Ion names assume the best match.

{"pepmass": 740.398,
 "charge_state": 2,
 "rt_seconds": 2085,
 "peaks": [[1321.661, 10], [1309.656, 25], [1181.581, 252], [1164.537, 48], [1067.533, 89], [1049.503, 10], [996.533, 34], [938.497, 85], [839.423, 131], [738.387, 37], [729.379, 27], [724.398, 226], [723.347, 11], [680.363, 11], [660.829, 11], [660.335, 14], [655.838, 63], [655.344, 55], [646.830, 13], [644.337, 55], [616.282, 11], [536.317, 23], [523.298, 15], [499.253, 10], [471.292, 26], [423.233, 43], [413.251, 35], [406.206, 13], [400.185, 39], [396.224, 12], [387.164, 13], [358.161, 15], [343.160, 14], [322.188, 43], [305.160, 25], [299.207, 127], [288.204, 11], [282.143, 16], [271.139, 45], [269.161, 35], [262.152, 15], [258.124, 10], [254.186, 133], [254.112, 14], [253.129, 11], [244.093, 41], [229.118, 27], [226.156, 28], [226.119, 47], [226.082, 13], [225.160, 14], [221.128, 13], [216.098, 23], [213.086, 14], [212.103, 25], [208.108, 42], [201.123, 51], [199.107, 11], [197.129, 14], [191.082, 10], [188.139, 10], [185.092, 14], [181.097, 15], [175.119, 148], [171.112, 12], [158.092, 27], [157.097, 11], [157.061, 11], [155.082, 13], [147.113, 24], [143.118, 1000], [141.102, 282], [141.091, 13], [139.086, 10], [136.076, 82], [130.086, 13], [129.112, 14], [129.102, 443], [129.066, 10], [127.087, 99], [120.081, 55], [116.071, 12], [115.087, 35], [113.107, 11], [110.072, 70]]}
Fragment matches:
imm(F) 120.081
imm(R) 129.112
a1 143.118
y1-NH3 158.092
b1 171.112
y1 175.119
internal EV-CO 201.123
internal NE-CO 216.098
internal NE-H2O 226.082
internal EV 229.118
internal NE 244.093
b2 299.207
y2-NH3 305.160
y2 322.188
internal NEV 343.160
b3-NH3 396.224
y3-NH3 406.206
b3 413.251
y3 423.233
y4 536.317
b11-H2O²⁺ 644.337
y11-NH3²⁺ 646.830
y11²⁺ 655.344
y6 724.398
b6-H2O 738.387
y7 839.423
y8 938.497
y9 1067.533
y10-NH3 1164.537
y10 1181.581
y11 1309.656
Suggested sequence: [Carbamidomethyl]-IKNEVDSTLTFR
Match confidence: probable, 90%
PTMs: carbamidomethylation on the N-terminus | Elemental formula: C64H106N18O22 | Monoisotopic mass: 1478.7729 Da | Explained intensity: 58% | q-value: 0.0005 | Residues the ladder does not order: S7-T8

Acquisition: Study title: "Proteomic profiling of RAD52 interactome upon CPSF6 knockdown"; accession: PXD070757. The sample was taken from Homo sapiens. Sample conditions: strain: HEK293T; material: cells; genotype: control shRNA; treatment: RAD52-FLAG bait; extract: anti-FLAG immunoprecipitation. The proteins were cleaved with trypsin. Setup: Q Exactive, HCD.